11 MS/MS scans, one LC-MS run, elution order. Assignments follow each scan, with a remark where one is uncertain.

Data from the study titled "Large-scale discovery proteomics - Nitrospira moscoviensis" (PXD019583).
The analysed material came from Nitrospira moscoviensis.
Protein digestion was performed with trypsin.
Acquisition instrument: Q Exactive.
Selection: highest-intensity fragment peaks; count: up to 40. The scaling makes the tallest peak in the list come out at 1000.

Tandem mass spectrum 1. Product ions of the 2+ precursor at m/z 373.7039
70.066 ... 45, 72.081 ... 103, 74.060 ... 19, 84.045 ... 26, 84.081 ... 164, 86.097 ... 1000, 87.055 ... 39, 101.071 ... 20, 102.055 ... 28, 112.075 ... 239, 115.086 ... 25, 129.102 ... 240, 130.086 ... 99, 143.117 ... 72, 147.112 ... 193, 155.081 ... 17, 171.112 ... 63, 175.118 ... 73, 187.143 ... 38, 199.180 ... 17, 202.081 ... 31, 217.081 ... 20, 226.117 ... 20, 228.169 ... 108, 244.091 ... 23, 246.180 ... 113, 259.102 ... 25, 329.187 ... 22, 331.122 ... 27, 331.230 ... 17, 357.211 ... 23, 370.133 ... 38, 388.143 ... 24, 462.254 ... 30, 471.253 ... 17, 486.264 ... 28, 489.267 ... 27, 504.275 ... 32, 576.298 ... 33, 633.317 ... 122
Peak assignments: 147.112 y1 +K, 246.180 y2 +V, 462.254 y4 +SE, 576.298 y5 +N, 633.317 y6 +G, 171.112 b2 +LG, 129.102 y1-18, 130.086 y1-17, 228.169 y2-18, 357.211 y3-18, 143.117 a2, 202.081 internal-NS, 217.081 internal-SE, 259.102 internal-GNS, 331.122 internal-NSE, 388.143 internal-GNSE, 72.081 V immonium, 84.045 E-18 immonium, 84.081 K-17 immonium, 86.097 L/I immonium, 87.055 N immonium, 102.055 E immonium
Interpretation: LGNSEVK (confidence 0.90)
Error: -5.0 ppm
Protein match: DNA gyrase subunit B (gyrB, A0A0K2G792)
Location: 348-354
Measured neutral mass: 745.393 Da

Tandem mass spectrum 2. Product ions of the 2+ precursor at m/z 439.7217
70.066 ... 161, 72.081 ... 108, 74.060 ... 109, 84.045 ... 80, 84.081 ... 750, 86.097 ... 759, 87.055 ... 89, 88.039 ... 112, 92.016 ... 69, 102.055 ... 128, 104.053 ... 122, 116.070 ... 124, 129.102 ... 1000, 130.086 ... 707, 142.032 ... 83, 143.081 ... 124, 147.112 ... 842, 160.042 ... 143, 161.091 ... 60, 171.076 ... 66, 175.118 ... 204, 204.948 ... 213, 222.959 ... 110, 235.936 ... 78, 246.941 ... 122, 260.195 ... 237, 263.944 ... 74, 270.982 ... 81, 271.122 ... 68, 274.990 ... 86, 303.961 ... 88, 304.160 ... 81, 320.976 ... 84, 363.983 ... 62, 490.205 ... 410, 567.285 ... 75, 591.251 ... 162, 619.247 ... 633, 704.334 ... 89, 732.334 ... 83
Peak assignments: 147.112 y1 +K, 260.195 y2 +L, 490.205 b4, 619.247 b5 +E, 732.334 b6 +L, 129.102 y1-18, 130.086 y1-17, 271.122 b2-17, 591.251 a5, 704.334 a6, 84.045 E-18 immonium, 84.081 K-17 immonium, 86.097 L/I immonium, 88.039 D immonium, 102.055 E immonium, 104.053 M immonium
Interpretation: MRSDELK (confidence 0.30)
Measured neutral mass: 877.429 Da

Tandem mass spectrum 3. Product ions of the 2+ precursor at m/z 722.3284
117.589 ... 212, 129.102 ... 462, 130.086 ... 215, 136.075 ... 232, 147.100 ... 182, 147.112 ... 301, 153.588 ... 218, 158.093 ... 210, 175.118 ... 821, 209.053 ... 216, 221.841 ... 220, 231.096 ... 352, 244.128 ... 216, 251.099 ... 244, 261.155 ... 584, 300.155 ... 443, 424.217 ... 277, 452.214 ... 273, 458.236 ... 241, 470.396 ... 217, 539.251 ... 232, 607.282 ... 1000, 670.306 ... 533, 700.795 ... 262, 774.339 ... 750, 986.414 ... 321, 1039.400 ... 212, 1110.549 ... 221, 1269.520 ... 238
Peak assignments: 175.118 y1 +R, 774.339 y9, 986.414 y11 +PD, 607.282 y13^2 +AR, 231.096 b2 +TE, 458.236 b4 +AR, 670.306 b6 +PD, 1269.520 b14, 158.093 y1-17
Interpretation: TEARPDGGAGQGGDR (confidence 0.80)
Measured neutral mass: 1442.642 Da

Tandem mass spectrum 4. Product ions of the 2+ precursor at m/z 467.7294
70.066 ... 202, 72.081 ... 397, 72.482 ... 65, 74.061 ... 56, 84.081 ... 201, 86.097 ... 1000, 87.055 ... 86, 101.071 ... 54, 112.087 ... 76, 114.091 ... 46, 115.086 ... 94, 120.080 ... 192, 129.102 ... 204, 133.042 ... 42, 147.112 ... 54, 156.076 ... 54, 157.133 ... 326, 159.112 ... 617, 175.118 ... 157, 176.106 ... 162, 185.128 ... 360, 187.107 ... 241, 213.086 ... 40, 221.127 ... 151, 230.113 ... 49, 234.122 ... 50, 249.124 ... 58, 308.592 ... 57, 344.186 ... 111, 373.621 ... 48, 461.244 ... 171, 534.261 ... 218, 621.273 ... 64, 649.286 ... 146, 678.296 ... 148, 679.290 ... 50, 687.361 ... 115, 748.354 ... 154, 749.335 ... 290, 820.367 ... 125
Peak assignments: 175.118 y1 +R, 534.261 y5, 649.286 y6 +D, 748.354 y7 +V, 187.107 b2 +SV, 159.112 a2, 72.081 V immonium, 101.071 Q immonium, 112.087 R-17 immonium
Interpretation: SVVDSQSGR (confidence 0.70)
Measured neutral mass: 933.444 Da

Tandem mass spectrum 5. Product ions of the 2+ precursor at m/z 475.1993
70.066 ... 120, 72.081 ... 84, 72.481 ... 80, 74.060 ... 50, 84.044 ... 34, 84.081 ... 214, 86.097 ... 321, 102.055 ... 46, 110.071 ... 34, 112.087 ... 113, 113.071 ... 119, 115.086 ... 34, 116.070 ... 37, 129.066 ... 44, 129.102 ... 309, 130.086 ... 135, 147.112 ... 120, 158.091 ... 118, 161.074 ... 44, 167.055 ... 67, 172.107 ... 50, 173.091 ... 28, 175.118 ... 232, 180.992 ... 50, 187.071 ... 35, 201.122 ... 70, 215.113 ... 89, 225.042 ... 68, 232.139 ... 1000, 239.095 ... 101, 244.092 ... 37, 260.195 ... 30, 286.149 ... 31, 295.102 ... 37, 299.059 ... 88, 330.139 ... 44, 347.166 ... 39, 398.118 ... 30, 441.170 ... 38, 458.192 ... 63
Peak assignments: no ion series assigned
Interpretation: unidentified
Measured neutral mass: 948.384 Da

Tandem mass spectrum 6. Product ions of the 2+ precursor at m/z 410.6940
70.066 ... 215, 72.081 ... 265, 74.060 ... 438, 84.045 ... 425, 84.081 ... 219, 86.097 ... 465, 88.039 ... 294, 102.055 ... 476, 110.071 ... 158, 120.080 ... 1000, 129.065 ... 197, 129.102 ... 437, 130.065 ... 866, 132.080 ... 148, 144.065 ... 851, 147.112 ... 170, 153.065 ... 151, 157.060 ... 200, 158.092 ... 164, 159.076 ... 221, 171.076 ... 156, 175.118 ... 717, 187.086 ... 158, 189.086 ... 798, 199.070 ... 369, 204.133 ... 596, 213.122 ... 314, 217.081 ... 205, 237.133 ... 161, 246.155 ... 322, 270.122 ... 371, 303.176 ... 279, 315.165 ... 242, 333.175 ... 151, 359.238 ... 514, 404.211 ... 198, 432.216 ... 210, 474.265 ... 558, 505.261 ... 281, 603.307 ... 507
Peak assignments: 147.112 y1 +K, 204.133 y2 +G, 333.175 y3 +E, 404.211 y4 +A, 505.261 y5 +T, 129.102 y1-18, 315.165 y3-18, 102.055 a1, 74.060 T immonium, 84.045 E-18 immonium, 84.081 K-17 immonium
Interpretation: EWTAEGK (confidence 0.90)
Error: -3.5 ppm
Protein match: Sulfatase-modifying factor enzyme-like domain-containing protein (NITMOv2_4541, A0A0K2GJ04)
Location: 33-39
Measured neutral mass: 819.373 Da

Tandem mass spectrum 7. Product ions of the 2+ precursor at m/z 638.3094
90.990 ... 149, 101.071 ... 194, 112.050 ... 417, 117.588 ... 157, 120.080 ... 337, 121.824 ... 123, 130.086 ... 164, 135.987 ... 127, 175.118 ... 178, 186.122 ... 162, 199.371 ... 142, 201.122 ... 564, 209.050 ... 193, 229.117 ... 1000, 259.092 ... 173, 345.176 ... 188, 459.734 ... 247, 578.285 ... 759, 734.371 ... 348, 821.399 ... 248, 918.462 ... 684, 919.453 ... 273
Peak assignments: 175.118 y1 +R, 578.285 y6, 734.371 y8 +GV, 821.399 y9 +S, 918.462 y10 +P, 459.734 y10^2, 229.117 b2 +VE, 201.122 a2, 259.092 internal-EE, 345.176 internal-VSAS
Interpretation: VEEPSGVSASASR (confidence 0.98)
Error: -4.7 ppm
Protein match: Histidine kinase (NITMOv2_2557, A0A0K2GDE2)
Location: 826-838
Measured neutral mass: 1274.604 Da

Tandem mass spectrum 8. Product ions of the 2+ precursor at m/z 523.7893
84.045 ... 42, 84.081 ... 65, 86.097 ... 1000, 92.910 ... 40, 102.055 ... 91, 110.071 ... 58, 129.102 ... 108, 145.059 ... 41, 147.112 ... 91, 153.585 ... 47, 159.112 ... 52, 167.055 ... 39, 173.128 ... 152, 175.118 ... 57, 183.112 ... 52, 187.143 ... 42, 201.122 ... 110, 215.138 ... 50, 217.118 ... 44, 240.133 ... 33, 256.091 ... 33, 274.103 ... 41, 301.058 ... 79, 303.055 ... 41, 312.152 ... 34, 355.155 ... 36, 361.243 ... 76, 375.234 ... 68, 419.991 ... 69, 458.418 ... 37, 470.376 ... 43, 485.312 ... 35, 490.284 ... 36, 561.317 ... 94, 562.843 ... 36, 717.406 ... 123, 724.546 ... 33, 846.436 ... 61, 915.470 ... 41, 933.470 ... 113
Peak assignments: 147.112 y1 +K, 361.243 y3 +TI, 490.284 y4 +E, 561.317 y5 +A, 717.406 y7 +GV, 201.122 b2 +IS, 129.102 y1-18, 915.470 y9-18, 183.112 b2-18, 312.152 b3-18, 173.128 a2, 187.143 internal-TI-28, 215.138 internal-TI, 256.091 internal-SEG-18, 274.103 internal-SEG, 84.045 E-18 immonium, 84.081 K-17 immonium, 86.097 L/I immonium, 102.055 E immonium
Interpretation: ISEGVAETIK (confidence 0.90)
Error: -1.4 ppm
Protein match: Phosphate acyltransferase (plsX, A0A0K2G901)
Location: 234-243
Measured neutral mass: 1045.564 Da

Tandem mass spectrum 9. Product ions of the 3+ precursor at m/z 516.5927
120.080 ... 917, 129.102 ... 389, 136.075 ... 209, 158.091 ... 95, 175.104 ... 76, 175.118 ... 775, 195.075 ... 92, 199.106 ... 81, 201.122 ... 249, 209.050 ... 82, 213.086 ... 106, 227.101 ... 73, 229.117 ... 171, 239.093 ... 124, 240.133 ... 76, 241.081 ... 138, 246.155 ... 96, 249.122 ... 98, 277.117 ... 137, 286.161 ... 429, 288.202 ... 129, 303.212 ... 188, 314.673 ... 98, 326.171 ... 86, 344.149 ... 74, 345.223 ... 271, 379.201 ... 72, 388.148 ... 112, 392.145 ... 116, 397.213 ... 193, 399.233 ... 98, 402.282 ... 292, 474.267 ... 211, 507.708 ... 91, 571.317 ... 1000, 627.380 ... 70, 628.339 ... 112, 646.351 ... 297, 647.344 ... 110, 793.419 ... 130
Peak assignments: 175.118 y1 +R, 246.155 y2 +A, 345.223 y3 +V, 474.267 y4 +E, 571.317 y5 +P, 286.161 y5^2, 229.117 b2 +VE, 158.091 y1-17, 201.122 a2, 199.106 internal-PE-28, 213.086 internal-DP, 227.101 internal-PE, 326.171 internal-PEV, 136.075 Y immonium
Interpretation: VEKVNYEDPEVAR (confidence 0.98)
Error: -4.2 ppm
Protein match: Transcription termination factor Rho (rho, A0A0K2G8R5)
Location: 124-136
Measured neutral mass: 1546.756 Da

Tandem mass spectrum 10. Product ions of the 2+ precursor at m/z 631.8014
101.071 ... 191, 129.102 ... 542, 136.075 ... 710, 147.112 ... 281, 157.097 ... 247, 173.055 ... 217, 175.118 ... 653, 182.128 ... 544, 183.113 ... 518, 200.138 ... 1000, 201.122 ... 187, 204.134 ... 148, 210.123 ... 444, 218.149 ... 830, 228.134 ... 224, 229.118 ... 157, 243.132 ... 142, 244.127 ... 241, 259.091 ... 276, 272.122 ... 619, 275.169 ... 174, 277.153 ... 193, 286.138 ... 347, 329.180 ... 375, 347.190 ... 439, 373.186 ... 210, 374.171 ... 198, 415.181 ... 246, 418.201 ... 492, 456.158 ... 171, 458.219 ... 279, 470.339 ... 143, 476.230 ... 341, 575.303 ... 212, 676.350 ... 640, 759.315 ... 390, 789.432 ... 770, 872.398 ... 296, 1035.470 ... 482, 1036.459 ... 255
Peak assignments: 175.118 y1 +R, 418.201 y3 +QD, 759.315 y6 +EPD, 872.398 y7 +L, 1035.470 y8 +Y, 228.134 b2 +QV, 210.123 b2-18, 373.186 b3-18, 374.171 b3-17, 101.071 a1, 200.138 a2, 136.075 Y immonium
Interpretation: QVYLEPDQDR (confidence 0.90)
Error: -4.5 ppm
Protein match: Predicted DNA-binding protein ribbon-helix-helix domain-containing protein (NITMOv2_3054, A0A0K2GES8)
Location: 8-17
Measured neutral mass: 1261.588 Da

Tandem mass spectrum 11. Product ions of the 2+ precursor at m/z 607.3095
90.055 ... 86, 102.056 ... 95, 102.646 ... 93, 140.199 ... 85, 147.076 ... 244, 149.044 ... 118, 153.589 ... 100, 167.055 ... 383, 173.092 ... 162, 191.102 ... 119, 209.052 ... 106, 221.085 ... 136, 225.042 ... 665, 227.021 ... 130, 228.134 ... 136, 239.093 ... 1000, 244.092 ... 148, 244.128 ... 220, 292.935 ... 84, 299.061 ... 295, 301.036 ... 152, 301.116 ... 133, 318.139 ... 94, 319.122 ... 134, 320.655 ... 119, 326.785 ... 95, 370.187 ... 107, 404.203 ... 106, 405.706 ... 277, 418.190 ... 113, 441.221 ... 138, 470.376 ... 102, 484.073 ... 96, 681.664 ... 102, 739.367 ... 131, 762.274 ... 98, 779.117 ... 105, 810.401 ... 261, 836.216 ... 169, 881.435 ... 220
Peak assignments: 147.076 y1 +Q, 318.139 y3 +NG, 244.092 b3 +GAD, 301.116 b4 +G
Interpretation: GADGAVVQVVNGQ (confidence 0.45)
Measured neutral mass: 1212.604 Da